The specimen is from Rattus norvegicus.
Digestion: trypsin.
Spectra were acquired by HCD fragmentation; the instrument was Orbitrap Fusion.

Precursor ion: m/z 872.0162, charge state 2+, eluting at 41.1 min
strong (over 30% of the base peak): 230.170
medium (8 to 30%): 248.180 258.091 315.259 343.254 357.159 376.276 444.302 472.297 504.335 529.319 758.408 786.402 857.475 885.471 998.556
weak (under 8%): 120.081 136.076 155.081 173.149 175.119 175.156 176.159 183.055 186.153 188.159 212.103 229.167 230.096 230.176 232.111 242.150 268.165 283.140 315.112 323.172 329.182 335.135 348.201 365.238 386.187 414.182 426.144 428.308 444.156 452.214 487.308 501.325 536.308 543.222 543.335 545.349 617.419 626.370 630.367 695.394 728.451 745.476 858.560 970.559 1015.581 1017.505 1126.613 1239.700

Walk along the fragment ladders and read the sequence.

The uncharged mass of the precursor at m/z 872.0162 (2+) is 1742.018 Da.

Start at 19.018 (water plus a proton) and follow the y series from the C-terminus:
y1 376.276: +357.258 = K(+229.16)
y2 504.335: +128.059 = Q
y3 617.419: +113.084 = L/I
y4 745.476: +128.057 = Q
y5 858.560: +113.084 = L/I
Interval from the last y ion to the full peptide (MH+): 884.47 = unidentified residues

We read the b series from the N-terminus, starting from a proton (1.007):
b1 343.254: +342.247 = L/I with the terminal +229.16
b2 472.297: +129.043 = E
b3 529.319: +57.022 = G
b4 626.370: +97.051 = P
b5 786.402: +160.032 = C(+57.02)
b6 885.471: +99.069 = V
b7 998.556: +113.085 = L/I
b8 1126.613: +128.057 = Q
b9 1239.700: +113.087 = L/I
How far from the last b ion to MH+ minus water? 485.31 = a mass that would fit K(+229.16) + Q

Match: [+229.1629]-LEGPC[+57.0215]VLQIQK[+229.1629], calculated mass 1742.017 Da. Telling L from I takes more than these masses.

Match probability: 99%
Ion assignments: 155.08 (internal GP), 230.10 (internal PC[+57.0215]-CO), 230.17 (tag ion), 242.15 (internal LQ), 258.09 (internal PC[+57.0215]), 315.11 (internal GPC[+57.0215]), 315.26 (a1+), 343.25 (b1+), 357.16 (internal PC[+57.0215]V), 376.28 (y1+), 414.18 (internal GPC[+57.0215]V), 444.16 (internal EGPC[+57.0215]), 444.30 (a2+), 472.30 (b2+), 487.31 (y2-NH3+), 501.33 (a3+), 504.34 (y2+), 529.32 (b3+), 617.42 (y3+), 626.37 (b4+), 728.45 (y4-NH3+), 745.48 (y4+), 758.41 (a5+), 786.40 (b5+), 857.48 (a6+), 858.56 (y5+), 885.47 (b6+), 970.56 (a7+), 998.56 (b7+), 1126.61 (b8+), 1239.70 (b9+)